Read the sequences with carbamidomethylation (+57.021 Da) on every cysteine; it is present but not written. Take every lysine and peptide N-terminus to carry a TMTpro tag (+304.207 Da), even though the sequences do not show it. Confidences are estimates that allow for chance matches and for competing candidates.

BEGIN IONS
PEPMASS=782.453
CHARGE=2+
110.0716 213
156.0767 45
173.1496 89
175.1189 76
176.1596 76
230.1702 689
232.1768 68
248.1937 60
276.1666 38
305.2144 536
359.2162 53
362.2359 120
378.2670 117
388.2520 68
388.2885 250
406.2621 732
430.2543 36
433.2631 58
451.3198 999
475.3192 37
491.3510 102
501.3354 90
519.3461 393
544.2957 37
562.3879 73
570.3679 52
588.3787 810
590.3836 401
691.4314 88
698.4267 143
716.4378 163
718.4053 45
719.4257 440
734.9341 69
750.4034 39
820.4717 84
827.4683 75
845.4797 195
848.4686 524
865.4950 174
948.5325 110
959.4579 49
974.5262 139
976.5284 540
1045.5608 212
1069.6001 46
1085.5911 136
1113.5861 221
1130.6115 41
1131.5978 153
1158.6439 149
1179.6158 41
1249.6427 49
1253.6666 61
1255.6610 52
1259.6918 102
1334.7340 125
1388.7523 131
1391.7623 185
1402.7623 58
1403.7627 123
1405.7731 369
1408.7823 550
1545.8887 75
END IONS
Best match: TLAEEQHK
Confidence: high, 99%
PTMs: only the fixed ones
Matched intensity: 64%
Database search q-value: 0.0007
Protein match: Periplakin (PPL, O60437)
Measured neutral mass: 1562.891 Da
Stretches of unproven order: none
Peak assignments:
m/z 451.3198: y1 +K
m/z 588.3787: y2 +H
m/z 716.4378: y3 +Q
m/z 845.4797: y4 +E
m/z 974.5262: y5 +E
m/z 1045.5608: y6 +A
m/z 1158.6439: y7 +L
m/z 406.2621: b1 +T
m/z 519.3461: b2 +L
m/z 590.3836: b3 +A
m/z 719.4257: b4 +E
m/z 848.4686: b5 +E
m/z 976.5284: b6 +Q
m/z 1113.5861: b7 +H
m/z 570.3679: y2-18
m/z 698.4267: y3-18
m/z 827.4683: y4-18
m/z 501.3354: b2-18
m/z 378.2670: a1
m/z 491.3510: a2
m/z 562.3879: a3
m/z 691.4314: a4
m/z 820.4717: a5
m/z 948.5325: a6
m/z 1085.5911: a7
m/z 110.0716: immonium H
m/z 305.2144: whole tag

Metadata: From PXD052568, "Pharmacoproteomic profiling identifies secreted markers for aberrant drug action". The sample was prepared from Homo sapiens. Conditions of this sample: strain: HepaRG. Digestion was done with trypsin.